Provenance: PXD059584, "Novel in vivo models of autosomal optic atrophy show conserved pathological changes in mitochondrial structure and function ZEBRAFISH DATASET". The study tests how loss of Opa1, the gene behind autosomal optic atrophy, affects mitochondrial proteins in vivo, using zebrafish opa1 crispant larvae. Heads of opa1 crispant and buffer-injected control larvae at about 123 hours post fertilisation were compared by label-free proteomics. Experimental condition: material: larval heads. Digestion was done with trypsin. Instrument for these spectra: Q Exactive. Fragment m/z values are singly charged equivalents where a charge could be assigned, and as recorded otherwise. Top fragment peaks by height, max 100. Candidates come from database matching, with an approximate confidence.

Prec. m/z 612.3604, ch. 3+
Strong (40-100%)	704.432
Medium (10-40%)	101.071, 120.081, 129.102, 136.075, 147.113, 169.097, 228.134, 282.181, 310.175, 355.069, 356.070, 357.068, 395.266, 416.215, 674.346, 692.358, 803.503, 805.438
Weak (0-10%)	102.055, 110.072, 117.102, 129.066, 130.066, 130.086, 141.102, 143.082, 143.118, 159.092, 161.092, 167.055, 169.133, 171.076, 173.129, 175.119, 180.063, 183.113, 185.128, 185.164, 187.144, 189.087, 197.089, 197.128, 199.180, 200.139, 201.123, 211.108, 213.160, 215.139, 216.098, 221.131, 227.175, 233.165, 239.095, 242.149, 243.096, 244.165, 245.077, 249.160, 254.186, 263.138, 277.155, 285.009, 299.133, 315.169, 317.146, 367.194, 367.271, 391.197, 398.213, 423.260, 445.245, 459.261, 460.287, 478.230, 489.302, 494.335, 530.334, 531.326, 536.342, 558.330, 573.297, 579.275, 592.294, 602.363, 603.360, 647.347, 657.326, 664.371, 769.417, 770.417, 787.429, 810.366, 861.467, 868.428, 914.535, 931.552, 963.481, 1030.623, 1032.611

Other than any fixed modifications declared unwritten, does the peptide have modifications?
No, there is none to report.

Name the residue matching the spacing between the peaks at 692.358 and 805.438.
The spacing comes out at 113.080. That corresponds to leucine or isoleucine (L/I), residue mass 113.084.

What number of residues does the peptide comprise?
16 amino acid residues.

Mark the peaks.
704.432 = y6+ | 282.181 = PAI internal | 101.071 = Q immonium | 136.075 = Y immonium | 692.358 = b6+ | 169.097 = PA internal | 228.134 = QV internal | 803.503 = y7+ | 395.266 = PAII internal | 147.113 = y1+ | 129.102 = y1-H2O+ | 805.438 = b7+ | 674.346 = b6-H2O+ | 310.175 = y2+ | 416.215 = b4+ | 423.260 = y3+ | 130.086 = y1-NH3+ | 200.139 = QV-CO internal | 277.155 = YL internal | 931.552 = y8+ | 536.342 = y4+ | 189.087 = b2+ | 317.146 = b3+ | 161.092 = a2+ | 787.429 = b7-H2O+ | 263.138 = VY internal | 1030.623 = y9+ | 249.160 = YL-CO internal | 141.102 = PA-CO internal | 185.164 = IV-CO internal | 227.175 = LI internal | 213.160 = IV internal | 558.330 = PAIIY internal | 171.076 = b2-H2O+ | 579.275 = b5+ | 216.098 = SQ internal | 197.128 = VP internal | 199.180 = LI-CO internal | 914.535 = y8-NH3+ | 478.230 = SQVY internal | 299.133 = b3-H2O+ | 185.128 = AI internal | 169.133 = VP-CO internal | 391.197 = QVY internal | 489.302 = VYLI internal

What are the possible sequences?
TSQVYLIVQVPAIIYK, 99%

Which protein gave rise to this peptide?
Limbic system-associated membrane protein isoform X1 (lsamp, A0AC58HBI8), residues 147 to 162.

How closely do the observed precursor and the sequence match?
-0.6 ppm, based on a calculated m/z of 612.3608.